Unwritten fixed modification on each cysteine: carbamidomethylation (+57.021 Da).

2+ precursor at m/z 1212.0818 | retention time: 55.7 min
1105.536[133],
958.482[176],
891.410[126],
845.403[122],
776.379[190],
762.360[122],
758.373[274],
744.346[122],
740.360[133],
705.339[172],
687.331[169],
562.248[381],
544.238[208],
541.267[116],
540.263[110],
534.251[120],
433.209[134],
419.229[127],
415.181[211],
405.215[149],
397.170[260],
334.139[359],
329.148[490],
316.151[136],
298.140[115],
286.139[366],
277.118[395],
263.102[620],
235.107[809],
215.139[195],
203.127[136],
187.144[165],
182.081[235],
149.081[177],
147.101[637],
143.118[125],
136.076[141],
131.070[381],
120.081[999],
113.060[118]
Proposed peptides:
- TLSSSTQASLEIDSLFEGIDFY: fairly confident, 90%
PTMs: none
Elemental formula: C108H163N23O40
Calculated monoisotopic mass: 2422.1428 Da
Error: +2.6 ppm
Bonds covered: 6 of 21
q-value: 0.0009
Species: Homo sapiens
Observed mass: 2422.149 Da
Termini: one end was not made by the enzyme
Residues whose order the peaks leave open: T1-L2, S3-Q7, S9-E11, I12-D20
Identified fragments:
1105.536[133] "b11",
958.482[176] "b10-H2O",
891.410[126] "n/a",
845.403[122] "b9-H2O",
776.379[190] "b8",
762.360[122] "n/a",
758.373[274] "b8-H2O",
744.346[122] "n/a",
740.360[133] "n/a",
705.339[172] "b7",
687.331[169] "b7-H2O",
562.248[381] "n/a",
544.238[208] "n/a",
541.267[116] "n/a",
540.263[110] "n/a",
534.251[120] "n/a",
433.209[134] "internal GIDF",
419.229[127] "n/a",
415.181[211] "internal EGID",
405.215[149] "n/a",
397.170[260] "n/a",
334.139[359] "internal FEG",
329.148[490] "y2",
316.151[136] "internal IDS",
298.140[115] "internal IDS-H2O",
286.139[366] "internal GID",
277.118[395] "n/a",
263.102[620] "n/a",
235.107[809] "n/a",
215.139[195] "b2",
203.127[136] "n/a",
187.144[165] "a2",
182.081[235] "y1",
149.081[177] "n/a",
147.101[637] "n/a",
143.118[125] "n/a",
136.076[141] "imm(Y)",
131.070[381] "n/a",
120.081[999] "imm(F)",
113.060[118] "n/a"

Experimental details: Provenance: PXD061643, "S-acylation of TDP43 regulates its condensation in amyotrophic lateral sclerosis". Sample organism: Homo sapiens. Recorded for this sample: strain: SH-SY5Y; material: cells; genotype: TurboID-TDP43 wild type; extract: streptavidin pull-down. The proteins underwent trypsin digestion. Spectra from Q Exactive, fragmentation method HCD.